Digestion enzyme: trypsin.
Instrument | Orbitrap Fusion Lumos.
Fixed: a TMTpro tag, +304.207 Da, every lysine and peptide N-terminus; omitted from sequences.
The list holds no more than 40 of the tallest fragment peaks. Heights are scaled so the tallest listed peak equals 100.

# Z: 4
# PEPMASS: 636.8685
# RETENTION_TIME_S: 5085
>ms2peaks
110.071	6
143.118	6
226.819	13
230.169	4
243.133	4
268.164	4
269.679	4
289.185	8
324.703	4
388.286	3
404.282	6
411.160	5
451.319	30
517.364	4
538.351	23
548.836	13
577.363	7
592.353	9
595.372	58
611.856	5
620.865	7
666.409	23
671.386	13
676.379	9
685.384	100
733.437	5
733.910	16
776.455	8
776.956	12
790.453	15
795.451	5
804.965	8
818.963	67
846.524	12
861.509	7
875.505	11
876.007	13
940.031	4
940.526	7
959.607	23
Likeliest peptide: VIESLIHSGEPLGLEAGSK (very strong)
Modified residues: only the fixed ones; Elemental formula: C101[13C]14H192N24[15N]4O35; Theoretical neutral mass: 2543.4456 Da; Precursor error: -0.3 ppm; Intensity explained: 87%; Bond coverage: 17 of 18; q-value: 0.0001; Observed mass: 2543.445 Da; Order not fixed by the main ion series: E3-S4
Peak assignments: immonium H 110.071, internal-IE 243.133, internal-PLG 268.164, y2 2+ 269.679, y3-H2O 2+ 289.185, y4-H2O 2+ 324.703, b1 404.282, internal-HSGE 411.160, y1 451.319, b2 517.364, y2 538.351, b7 2+ 548.836, y3-H2O 577.363, b8 2+ 592.353, y3 595.372, b9-H2O 2+ 611.856, b9 2+ 620.865, y4 666.409, b10-H2O 2+ 676.379, b10 2+ 685.384, b4 733.437, b11 2+ 733.910, b12 2+ 790.453, y5 795.451, b13 2+ 818.963, b5 846.524, b14 2+ 875.505, b14 2+ M+1 876.007, b15 2+ 940.031, b15 2+ M+1 940.526, b6 959.607